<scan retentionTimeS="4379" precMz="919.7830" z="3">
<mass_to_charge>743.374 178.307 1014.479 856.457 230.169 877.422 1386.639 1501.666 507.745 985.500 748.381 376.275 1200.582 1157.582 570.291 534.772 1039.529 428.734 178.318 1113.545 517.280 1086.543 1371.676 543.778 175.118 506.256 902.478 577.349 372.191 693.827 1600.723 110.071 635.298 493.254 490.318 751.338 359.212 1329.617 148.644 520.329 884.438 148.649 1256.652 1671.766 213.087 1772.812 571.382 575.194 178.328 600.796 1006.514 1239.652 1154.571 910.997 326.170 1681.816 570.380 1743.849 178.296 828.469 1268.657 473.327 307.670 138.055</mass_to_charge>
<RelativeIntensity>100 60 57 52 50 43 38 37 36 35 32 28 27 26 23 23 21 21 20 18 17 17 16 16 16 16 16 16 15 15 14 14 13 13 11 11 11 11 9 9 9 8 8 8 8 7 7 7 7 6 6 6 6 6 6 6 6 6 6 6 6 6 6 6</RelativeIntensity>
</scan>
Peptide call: [+229.1629]-ETGPEIETAVDGESVHEIETTER
Confidence: very high, 99%
Modifications: a TMT 6/10/11-plex tag on the N-terminus
Molecular formula: C112[13C]4H186N29[15N]O47
Monoisotopic mass: 2756.3191 Da
Mass error: +2.9 ppm
Intensity explained: 64%
Residues whose order the peaks leave open: T2-G3, P4-E5, T20-E22
Peak annotations: H immonium at 110.071 | y1+ at 175.118 | cleaved tag at 230.169 | b1+ at 359.212 | y4+ at 506.256 | y8++ at 507.745 | b3+ at 517.280 | y10++ at 600.796 | y5+ at 635.298 | y12++ at 693.827 | b5+ at 743.374 | y6+ at 748.381 | y13++ at 751.338 | b6+ at 856.457 | y7+ at 877.422 | b7+ at 985.500 | y8+ at 1014.479 | b8+ at 1086.543 | y9+ at 1113.545 | b9+ at 1157.582 | y10+ at 1200.582 | b10+ at 1256.652 | y11+ at 1329.617 | b11+ at 1371.676 | y12+ at 1386.639 | y13+ at 1501.666 | y14+ at 1600.723 | y15+ at 1671.766 | b15+ at 1743.849 | y16+ at 1772.812

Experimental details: Source organism: Arabidopsis thaliana. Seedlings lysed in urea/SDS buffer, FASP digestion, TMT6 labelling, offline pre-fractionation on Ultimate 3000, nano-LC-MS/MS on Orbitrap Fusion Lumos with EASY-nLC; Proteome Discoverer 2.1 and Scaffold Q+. Conditions of this sample: strain: Col-4; material: seedlings; genotype: wild type; medium: half-strength Murashige and Skoog, 1% sucrose, agar; fraction: 5. Digestion protease: trypsin. These are HCD spectra acquired on Orbitrap Fusion Lumos.